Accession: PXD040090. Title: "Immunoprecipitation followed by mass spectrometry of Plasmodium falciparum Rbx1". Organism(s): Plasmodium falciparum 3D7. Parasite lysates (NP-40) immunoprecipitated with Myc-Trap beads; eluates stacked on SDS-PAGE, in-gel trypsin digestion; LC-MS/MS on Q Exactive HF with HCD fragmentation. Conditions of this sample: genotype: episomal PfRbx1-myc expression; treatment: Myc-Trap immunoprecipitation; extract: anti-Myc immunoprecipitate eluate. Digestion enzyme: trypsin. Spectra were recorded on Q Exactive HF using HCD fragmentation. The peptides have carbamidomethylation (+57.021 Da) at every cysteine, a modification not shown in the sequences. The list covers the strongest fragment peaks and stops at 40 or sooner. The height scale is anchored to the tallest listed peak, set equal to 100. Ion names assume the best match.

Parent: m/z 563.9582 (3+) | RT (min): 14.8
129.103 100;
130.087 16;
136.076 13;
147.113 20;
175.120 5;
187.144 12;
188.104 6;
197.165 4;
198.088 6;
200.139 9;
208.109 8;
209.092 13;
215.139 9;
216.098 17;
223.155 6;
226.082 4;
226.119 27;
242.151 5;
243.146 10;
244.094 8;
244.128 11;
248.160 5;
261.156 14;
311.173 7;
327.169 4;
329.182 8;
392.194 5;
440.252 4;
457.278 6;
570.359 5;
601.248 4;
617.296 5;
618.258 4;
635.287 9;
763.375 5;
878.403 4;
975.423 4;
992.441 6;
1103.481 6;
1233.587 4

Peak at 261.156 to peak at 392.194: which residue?
A residue mass of 131.040, that of methionine (M), matches the observed gap of 131.038.

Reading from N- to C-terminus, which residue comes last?
It is lysine (K).

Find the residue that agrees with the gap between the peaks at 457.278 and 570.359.
The two peaks differ by 113.081; this matches leucine or isoleucine (L/I), residue mass 113.084.

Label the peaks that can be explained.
{"y1 +K": 147.113, "y2 +N": 261.156, "y3 +M": 392.194, "y5 +NE": 635.287, "y6 +K": 763.375, "y7 +D": 878.403, "y8 +N": 992.441, "y10 +LQ": 1233.587, "y10²⁺": 617.296, "b2 +KN": 243.146, "b4 +TL": 457.278, "b5 +L": 570.359, "y1-H2O": 129.103, "y1-NH3": 130.087, "y2-NH3": 244.128, "y5-NH3": 618.258, "y8-NH3": 975.423, "y9-NH3": 1103.481, "b2-NH3": 226.119, "b3-NH3": 327.169, "b4-NH3": 440.252, "internal TL-CO": 187.144, "internal NT-CO": 188.104, "internal NT-H2O": 198.088, "internal TL": 215.139, "internal NT": 216.098, "internal NE-H2O": 226.082, "internal LQ": 242.151, "internal NE": 244.094, "internal NTL-H2O": 311.173, "internal NTL": 329.182}

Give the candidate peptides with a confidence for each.
* KNTLLQNDKNEMNK, 0.99

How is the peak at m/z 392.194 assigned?
At m/z 392.194 the ion is y3, which denotes the last 3 residues (MNK), charge 1+.

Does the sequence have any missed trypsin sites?
2 found, after K1 and K9.

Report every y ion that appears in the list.
y1, y2, y3, y5, y6, y7, y8 and y10.